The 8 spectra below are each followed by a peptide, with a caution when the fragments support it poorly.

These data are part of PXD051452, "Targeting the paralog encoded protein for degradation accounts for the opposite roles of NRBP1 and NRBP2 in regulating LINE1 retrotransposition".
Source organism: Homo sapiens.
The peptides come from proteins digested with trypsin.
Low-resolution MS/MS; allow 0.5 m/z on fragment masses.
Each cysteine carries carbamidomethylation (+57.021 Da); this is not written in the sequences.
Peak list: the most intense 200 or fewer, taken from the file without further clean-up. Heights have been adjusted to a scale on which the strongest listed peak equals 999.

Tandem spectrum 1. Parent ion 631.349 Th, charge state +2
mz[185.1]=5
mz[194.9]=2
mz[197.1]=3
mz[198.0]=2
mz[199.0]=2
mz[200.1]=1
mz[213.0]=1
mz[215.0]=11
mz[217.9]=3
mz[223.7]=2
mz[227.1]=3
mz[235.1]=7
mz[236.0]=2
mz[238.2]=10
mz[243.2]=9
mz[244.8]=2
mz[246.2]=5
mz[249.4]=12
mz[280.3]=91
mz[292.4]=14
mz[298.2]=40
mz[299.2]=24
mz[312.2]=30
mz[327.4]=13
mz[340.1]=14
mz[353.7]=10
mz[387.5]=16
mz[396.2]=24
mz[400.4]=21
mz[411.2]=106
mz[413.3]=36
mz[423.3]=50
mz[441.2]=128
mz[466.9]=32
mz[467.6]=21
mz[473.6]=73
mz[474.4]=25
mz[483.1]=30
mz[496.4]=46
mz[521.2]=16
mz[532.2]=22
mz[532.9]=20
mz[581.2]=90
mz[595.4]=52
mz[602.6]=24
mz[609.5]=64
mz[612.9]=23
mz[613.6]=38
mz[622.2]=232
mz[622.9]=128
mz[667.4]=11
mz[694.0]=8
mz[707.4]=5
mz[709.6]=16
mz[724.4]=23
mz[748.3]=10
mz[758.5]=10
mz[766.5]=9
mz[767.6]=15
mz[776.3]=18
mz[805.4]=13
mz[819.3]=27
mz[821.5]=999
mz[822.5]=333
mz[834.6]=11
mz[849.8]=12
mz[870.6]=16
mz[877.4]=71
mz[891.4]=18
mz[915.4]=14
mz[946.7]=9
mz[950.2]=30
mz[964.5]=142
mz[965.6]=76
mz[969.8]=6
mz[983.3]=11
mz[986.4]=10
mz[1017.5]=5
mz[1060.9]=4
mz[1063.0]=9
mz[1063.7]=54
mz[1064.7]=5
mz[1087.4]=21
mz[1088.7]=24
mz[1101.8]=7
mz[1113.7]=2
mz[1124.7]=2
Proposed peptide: TPVE[+14.0157]PEVAIHR
How sure: highly likely
Explained peaks: 280.3 (b3-18); 298.2 (b3); 312.2 (y2); 411.2 (y7^2); 413.3 (a4); 423.3 (b4-18); 441.2 (b4); 496.4 (y4); 581.2 (y10^2); 595.4 (y5); 622.2 (precursor-18^2); 724.4 (y6); 821.5 (y7); 822.5 (y7 M+1); 964.5 (y8); 965.6 (y8 M+1); 1063.7 (y9); 1064.7 (y9 M+1)

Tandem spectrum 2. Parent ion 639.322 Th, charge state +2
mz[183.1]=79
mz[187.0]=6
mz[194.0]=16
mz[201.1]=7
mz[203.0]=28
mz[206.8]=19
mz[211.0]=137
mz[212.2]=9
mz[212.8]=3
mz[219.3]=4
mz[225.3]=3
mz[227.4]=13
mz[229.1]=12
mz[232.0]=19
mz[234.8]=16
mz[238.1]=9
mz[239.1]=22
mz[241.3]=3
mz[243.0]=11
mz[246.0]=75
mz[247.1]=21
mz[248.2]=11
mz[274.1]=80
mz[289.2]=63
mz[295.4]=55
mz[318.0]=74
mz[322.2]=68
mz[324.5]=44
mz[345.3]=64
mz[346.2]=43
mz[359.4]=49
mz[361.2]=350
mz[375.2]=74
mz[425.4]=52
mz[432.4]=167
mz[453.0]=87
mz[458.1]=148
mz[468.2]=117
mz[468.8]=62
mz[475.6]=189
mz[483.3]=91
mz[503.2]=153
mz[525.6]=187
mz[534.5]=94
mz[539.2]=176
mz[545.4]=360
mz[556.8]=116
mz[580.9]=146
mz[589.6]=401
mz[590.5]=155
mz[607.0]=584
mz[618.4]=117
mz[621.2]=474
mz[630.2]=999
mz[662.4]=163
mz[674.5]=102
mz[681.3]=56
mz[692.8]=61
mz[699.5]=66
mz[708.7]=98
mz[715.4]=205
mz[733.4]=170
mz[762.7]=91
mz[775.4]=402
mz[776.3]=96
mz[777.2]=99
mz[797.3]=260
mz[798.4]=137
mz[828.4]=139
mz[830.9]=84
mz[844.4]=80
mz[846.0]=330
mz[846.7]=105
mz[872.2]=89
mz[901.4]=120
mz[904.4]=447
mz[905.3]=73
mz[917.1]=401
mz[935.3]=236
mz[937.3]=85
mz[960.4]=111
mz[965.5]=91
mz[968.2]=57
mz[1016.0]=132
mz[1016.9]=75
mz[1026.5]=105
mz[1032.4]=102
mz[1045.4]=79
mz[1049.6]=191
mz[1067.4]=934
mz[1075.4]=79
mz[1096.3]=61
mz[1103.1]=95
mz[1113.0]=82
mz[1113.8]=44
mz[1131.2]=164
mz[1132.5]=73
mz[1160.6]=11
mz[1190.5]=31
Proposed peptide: [+26.0157]-ALYETELADAR
How sure: more likely than not
Explained peaks: 183.1 (a2); 211.0 (b2); 361.2 (y3); 432.4 (y4); 453.0 (y8^2); 503.2 (b4); 534.5 (y9^2); 545.4 (y5); 630.2 (precursor-18^2); 674.5 (y6); 715.4 (b6-18); 733.4 (b6); 775.4 (y7); 776.3 (y7 M+1); 828.4 (b7-18); 904.4 (y8); 905.3 (y8 M+1); 1032.4 (b9); 1049.6 (y9-18); 1067.4 (y9)

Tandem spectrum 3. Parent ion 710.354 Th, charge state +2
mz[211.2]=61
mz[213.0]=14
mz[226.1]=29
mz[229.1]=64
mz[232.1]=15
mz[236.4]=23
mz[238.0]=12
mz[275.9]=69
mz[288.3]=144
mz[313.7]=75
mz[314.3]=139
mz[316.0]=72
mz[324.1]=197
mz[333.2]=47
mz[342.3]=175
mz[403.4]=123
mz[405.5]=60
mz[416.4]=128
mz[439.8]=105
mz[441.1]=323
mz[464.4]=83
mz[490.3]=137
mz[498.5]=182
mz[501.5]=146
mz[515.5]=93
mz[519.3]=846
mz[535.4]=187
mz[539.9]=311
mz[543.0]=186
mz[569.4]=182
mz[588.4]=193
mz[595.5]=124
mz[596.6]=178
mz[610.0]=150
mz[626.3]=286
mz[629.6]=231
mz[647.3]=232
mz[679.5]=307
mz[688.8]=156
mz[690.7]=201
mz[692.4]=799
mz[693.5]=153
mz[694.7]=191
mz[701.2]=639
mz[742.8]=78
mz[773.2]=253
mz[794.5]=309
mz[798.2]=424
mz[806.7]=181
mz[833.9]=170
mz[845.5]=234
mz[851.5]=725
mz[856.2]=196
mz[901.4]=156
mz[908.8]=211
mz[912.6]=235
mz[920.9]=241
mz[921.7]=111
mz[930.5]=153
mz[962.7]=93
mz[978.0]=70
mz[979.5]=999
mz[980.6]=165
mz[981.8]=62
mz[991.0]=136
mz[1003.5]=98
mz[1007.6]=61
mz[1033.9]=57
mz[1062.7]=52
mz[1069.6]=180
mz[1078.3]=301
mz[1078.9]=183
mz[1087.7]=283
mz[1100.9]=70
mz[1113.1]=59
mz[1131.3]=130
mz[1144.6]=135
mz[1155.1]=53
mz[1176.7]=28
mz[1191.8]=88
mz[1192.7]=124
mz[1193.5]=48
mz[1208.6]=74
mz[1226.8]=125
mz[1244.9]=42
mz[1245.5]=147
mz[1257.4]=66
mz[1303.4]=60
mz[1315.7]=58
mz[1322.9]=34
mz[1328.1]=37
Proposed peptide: [+26.0157]-DSIVQGFQWGTR
How sure: highly likely
Explained peaks: 211.2 (b2-18); 229.1 (b2); 314.3 (a3); 324.1 (b3-18); 333.2 (y3); 342.3 (b3); 441.1 (b4); 490.3 (y8^2); 519.3 (y4); 539.9 (y9^2); 569.4 (b5); 596.6 (y10^2); 626.3 (b6); 647.3 (y5); 701.2 (precursor-18^2); 773.2 (b7); 794.5 (y6); 851.5 (y7); 901.4 (b8); 979.5 (y8); 980.6 (y8 M+1); 1069.6 (b9-18); 1078.3 (y9); 1087.7 (b9); 1144.6 (b10); 1191.8 (y10); 1245.5 (b11)

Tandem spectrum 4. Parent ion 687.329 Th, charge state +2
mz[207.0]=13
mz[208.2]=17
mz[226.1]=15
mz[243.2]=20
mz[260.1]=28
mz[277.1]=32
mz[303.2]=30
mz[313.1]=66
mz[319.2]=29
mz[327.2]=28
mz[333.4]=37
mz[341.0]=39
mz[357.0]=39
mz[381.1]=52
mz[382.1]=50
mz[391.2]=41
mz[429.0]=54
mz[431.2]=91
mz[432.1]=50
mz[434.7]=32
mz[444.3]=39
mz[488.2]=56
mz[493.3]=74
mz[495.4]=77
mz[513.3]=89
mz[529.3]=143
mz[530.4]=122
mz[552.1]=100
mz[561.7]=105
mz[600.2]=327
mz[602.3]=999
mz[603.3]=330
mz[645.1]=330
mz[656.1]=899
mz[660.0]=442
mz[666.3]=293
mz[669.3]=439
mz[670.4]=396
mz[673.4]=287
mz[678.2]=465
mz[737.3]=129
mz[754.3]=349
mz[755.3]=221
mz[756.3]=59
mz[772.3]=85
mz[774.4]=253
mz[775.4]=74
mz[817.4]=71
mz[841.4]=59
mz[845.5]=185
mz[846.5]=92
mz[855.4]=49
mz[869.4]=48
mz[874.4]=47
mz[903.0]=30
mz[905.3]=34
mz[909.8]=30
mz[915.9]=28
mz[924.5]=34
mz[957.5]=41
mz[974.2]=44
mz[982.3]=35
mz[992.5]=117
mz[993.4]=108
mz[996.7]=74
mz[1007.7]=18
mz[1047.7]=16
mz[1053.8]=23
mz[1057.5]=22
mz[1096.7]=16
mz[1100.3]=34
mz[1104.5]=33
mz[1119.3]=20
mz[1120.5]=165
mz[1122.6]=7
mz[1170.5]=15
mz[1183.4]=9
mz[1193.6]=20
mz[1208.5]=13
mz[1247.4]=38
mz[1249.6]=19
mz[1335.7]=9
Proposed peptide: [+26.0157]-INQM[+15.9949]ATAPDSQR
How sure: highly likely
Explained peaks: 303.2 (y2); 529.3 (b4); 600.2 (b5); 602.3 (y5); 603.3 (y5 M+1); 673.4 (y6); 678.2 (precursor-18^2); 754.3 (b7-18); 772.3 (b7); 774.4 (y7); 775.4 (y7 M+1); 841.4 (a8); 845.5 (y8); 846.5 (y8 M+1); 869.4 (b8); 992.5 (y9); 1120.5 (y10)

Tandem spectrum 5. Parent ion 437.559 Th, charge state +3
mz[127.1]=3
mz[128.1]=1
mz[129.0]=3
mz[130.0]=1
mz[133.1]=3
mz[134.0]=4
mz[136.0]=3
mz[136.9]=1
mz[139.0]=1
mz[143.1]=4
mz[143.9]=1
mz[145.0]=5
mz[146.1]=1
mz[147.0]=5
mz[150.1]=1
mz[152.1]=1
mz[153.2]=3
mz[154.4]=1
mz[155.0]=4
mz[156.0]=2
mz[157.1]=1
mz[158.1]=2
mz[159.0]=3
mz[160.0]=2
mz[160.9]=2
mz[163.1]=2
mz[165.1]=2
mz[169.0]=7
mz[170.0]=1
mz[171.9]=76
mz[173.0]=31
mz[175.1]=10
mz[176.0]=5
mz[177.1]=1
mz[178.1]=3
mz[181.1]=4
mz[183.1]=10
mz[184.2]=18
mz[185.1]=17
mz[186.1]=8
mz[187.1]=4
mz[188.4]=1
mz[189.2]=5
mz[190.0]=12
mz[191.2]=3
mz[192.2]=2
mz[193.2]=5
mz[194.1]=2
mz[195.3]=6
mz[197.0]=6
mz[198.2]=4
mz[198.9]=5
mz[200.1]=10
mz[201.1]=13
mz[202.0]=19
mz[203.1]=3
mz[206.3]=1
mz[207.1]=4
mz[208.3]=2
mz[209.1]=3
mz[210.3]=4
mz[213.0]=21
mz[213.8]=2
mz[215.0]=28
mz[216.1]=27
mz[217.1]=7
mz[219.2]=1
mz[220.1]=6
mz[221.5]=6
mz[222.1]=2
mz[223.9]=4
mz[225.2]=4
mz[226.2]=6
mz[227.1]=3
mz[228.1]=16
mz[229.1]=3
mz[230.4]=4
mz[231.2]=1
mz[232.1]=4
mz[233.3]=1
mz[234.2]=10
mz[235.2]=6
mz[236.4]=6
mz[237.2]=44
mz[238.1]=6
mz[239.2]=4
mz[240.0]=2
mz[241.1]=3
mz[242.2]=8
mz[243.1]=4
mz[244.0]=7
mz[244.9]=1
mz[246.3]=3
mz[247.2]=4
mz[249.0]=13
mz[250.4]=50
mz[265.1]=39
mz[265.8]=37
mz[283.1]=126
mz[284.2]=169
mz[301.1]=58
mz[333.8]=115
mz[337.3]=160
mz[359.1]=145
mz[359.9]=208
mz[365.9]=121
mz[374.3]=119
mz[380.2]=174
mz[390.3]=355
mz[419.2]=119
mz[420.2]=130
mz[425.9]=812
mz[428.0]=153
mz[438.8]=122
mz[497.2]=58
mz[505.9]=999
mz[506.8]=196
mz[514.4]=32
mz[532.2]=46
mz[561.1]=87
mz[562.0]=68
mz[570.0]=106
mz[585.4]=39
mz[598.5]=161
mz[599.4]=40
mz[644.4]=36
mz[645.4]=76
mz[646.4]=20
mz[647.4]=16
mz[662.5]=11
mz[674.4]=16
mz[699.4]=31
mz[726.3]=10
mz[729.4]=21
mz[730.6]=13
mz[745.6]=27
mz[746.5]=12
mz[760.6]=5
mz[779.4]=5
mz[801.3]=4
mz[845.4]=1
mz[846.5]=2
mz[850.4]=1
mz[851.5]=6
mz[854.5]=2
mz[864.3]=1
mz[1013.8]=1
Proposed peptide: N[+0.9840]GQCALVHAALR
How sure: almost certain
Explained peaks: 283.1 (b3-18); 301.1 (b3); 333.8 (y6^2); 359.1 (y3); 380.2 (y10^3); 390.3 (y7^2); 425.9 (y8^2); 505.9 (y9^2); 532.2 (b5); 570.0 (y10^2); 598.5 (y11^2); 645.4 (b6); 646.4 (b6 M+1)

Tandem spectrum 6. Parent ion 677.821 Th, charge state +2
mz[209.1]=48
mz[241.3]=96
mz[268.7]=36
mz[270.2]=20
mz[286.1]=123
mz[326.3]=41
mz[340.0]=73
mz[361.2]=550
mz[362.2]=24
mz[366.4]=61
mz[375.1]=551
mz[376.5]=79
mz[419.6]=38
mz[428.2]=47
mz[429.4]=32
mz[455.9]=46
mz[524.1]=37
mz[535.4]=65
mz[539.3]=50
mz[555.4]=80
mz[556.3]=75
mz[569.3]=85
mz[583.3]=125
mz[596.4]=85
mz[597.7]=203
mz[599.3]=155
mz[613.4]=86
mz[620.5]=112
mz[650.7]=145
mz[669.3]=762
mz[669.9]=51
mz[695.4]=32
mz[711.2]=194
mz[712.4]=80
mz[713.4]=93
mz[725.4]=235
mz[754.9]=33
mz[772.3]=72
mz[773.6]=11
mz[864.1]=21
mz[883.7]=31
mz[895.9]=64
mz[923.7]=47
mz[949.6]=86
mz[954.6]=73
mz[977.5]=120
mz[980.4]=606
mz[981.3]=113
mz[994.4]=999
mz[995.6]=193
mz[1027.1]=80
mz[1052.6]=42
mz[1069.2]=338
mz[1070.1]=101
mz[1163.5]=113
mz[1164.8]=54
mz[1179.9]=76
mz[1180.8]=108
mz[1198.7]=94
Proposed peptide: no reliable match

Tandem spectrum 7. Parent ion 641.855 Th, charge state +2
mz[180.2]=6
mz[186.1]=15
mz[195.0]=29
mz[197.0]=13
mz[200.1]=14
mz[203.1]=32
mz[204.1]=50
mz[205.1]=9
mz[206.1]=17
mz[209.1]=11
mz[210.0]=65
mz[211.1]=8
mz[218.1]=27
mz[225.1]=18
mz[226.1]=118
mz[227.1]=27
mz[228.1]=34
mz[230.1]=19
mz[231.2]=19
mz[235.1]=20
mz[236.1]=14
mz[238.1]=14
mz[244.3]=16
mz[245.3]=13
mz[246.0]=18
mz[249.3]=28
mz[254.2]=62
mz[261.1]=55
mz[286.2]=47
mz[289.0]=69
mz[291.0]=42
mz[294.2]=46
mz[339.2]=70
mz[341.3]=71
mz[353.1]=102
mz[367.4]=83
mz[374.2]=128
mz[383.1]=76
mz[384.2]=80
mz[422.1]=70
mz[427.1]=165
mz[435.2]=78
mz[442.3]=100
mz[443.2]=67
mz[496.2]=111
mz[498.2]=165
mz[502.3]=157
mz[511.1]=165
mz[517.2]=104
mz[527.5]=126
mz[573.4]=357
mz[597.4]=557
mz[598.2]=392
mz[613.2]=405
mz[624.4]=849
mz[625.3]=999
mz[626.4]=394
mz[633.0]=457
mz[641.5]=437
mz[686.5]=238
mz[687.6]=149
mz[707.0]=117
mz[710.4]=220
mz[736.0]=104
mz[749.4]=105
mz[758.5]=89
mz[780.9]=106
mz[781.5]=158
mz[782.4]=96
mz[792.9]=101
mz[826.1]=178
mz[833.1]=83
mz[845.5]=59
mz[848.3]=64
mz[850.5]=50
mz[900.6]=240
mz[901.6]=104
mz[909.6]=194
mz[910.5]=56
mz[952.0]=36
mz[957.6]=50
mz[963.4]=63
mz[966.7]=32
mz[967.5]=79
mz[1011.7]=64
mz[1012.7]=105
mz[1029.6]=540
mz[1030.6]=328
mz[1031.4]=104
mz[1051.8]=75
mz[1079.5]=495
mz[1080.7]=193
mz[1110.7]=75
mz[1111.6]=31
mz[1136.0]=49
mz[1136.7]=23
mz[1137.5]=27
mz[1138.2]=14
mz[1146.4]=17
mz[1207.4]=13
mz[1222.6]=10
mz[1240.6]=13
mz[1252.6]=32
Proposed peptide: [+26.0157]-NIEDVIAQGIGK
How sure: highly likely
Explained peaks: 204.1 (y2); 226.1 (a2); 254.2 (b2); 374.2 (y4); 383.1 (b3); 498.2 (b4); 502.3 (y5); 573.4 (y6); 597.4 (b5); 633.0 (precursor-18^2); 686.5 (y7); 710.4 (b6); 781.5 (b7); 782.4 (b7 M+1); 900.6 (y9); 901.6 (y9 M+1); 909.6 (b8); 910.5 (b8 M+1); 966.7 (b9); 1011.7 (y10-18); 1029.6 (y10); 1030.6 (y10 M+1); 1079.5 (b10); 1080.7 (b10 M+1); 1136.7 (b11)

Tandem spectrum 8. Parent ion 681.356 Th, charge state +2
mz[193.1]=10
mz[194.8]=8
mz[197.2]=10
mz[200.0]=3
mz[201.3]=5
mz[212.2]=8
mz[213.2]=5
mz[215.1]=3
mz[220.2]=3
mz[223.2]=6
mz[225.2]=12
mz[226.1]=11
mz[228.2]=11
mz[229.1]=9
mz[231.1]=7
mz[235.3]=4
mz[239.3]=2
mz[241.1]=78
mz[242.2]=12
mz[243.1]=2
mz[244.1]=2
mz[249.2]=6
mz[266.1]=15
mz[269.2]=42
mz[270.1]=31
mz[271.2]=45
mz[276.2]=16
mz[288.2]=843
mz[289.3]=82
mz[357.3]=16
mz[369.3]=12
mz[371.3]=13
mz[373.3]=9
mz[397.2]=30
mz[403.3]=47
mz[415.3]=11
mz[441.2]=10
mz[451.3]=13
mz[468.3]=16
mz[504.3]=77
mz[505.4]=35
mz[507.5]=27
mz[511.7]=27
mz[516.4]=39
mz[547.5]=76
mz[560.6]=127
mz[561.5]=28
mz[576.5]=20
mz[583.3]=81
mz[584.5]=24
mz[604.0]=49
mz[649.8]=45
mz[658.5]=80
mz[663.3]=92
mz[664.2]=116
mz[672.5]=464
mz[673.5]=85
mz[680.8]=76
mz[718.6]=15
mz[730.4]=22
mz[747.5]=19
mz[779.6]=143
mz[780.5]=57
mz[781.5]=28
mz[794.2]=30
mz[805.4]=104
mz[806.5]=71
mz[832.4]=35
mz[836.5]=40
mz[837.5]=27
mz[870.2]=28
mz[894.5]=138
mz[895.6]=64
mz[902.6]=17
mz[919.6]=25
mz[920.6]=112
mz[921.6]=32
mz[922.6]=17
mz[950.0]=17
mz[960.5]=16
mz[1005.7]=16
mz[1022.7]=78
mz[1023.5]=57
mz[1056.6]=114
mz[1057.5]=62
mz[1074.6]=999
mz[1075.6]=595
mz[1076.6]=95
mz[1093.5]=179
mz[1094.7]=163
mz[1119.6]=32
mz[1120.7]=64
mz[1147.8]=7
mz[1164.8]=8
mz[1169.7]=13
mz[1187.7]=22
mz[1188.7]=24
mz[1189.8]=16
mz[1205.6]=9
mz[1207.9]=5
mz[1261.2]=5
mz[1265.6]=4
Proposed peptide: [+26.0157]-EIAQDFKTDLR
How sure: highly likely
Explained peaks: 241.1 (a2); 269.2 (b2); 271.2 (y2-17); 288.2 (y2); 403.3 (y3); 504.3 (y4); 505.4 (y4 M+1); 547.5 (y9^2); 583.3 (b5); 584.5 (b5 M+1); 604.0 (y10^2); 672.5 (precursor-18^2); 730.4 (b6); 779.6 (y6); 780.5 (y6 M+1); 894.5 (y7); 895.6 (y7 M+1); 1022.7 (y8); 1023.5 (y8 M+1); 1056.6 (b9-18); 1074.6 (b9); 1075.6 (b9 M+1); 1093.5 (y9); 1187.7 (b10); 1188.7 (y10-18); 1189.8 (y10-18 M+1)